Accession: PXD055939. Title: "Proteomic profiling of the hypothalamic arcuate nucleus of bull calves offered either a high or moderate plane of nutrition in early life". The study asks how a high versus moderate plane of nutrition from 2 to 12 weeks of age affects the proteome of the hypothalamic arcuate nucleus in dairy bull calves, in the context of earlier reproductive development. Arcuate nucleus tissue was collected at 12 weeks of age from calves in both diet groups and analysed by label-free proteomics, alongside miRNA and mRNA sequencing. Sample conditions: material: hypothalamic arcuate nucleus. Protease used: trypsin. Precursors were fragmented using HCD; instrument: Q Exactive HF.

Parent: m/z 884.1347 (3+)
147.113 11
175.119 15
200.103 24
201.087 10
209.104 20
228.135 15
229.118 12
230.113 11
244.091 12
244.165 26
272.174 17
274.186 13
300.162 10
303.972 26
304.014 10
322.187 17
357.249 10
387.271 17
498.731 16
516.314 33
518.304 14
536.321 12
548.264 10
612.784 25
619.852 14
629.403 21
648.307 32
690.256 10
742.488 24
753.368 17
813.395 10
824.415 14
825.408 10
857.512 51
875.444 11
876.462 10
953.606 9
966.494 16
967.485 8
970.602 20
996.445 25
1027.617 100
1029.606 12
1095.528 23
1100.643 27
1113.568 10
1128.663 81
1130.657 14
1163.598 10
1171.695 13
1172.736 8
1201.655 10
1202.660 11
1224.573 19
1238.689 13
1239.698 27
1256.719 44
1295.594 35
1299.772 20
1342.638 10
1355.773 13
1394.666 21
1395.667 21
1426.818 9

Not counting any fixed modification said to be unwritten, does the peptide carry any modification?
Yes, it is modified: carbamidomethylation on C7.

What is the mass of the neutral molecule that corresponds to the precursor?
A neutral mass of 2649.382 Da follows from (m/z − 1.00728) × 3.

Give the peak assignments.
ion	m/z
y1	175.119
y2	274.186
y3	387.271
y4	516.314
y5	629.403
y6	742.488
y7	857.512
y8	970.602
y9	1027.617
y10	1128.663
y11	1256.719
y12	1355.773
y13	1426.818
b2	209.104
b3	322.187
b5	536.321
b7	753.368
b8	824.415
b10	996.445
b10(2+)	498.731
b11	1095.528
b11(2+)	548.264
b12	1224.573
b12(2+)	612.784
b13	1295.594
b13(2+)	648.307
b14	1394.666
y11-H2O	1238.689
y11-NH3	1239.698
y11-H2O(2+)	619.852
b5-H2O	518.304
internal EA	201.087
internal VQ	228.135
internal VE	229.118
internal QT	230.113
internal AGD	244.091
b14+i	1395.667

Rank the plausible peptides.
AHITLGC(cam)AGDVEAVQTGIDLLEIVR (confidence 0.99)

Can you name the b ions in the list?
b2, b3, b5, b7, b8, b10, b11, b12, b13 and b14.

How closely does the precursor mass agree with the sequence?
Theoretical m/z = 884.1338, thus error = +1.0 ppm.